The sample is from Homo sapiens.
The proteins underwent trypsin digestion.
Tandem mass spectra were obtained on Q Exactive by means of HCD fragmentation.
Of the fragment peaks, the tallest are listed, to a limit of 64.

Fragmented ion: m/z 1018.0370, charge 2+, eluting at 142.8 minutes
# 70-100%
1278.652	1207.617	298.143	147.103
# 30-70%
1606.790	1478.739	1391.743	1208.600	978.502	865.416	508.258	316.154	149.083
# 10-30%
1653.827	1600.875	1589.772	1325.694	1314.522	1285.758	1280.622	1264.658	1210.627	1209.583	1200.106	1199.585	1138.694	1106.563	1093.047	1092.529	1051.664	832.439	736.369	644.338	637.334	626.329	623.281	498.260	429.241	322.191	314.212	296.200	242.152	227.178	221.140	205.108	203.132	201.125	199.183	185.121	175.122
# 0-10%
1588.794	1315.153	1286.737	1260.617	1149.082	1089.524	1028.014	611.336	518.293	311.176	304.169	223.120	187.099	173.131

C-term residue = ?
Arginine [R].

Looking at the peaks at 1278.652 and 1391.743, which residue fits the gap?
Observed difference: 113.091. Matching residue: leucine or isoleucine (L/I). Residue mass: 113.084.

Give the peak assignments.
internal-SL-28 = 173.131; y1 = 175.122; internal-LI-28 = 199.183; internal-SL = 201.125; internal-LI = 227.178; internal-IQ = 242.152; internal-SLI-18 = 296.200; b3-18 = 298.143; y2 = 304.169; internal-SLI = 314.212; b3 = 316.154; b4 = 429.241; y4 = 508.258; y5 = 623.281; b6-18 = 626.329; b6 = 644.338; y6 = 736.369; y7 = 865.416; y8 = 978.502; y9-17 = 1089.524; y9 = 1106.563; y10 = 1207.617; y11 = 1278.652; y12 = 1391.743

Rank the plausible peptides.
DSLIQSLATQLELDGFER
Confidence: high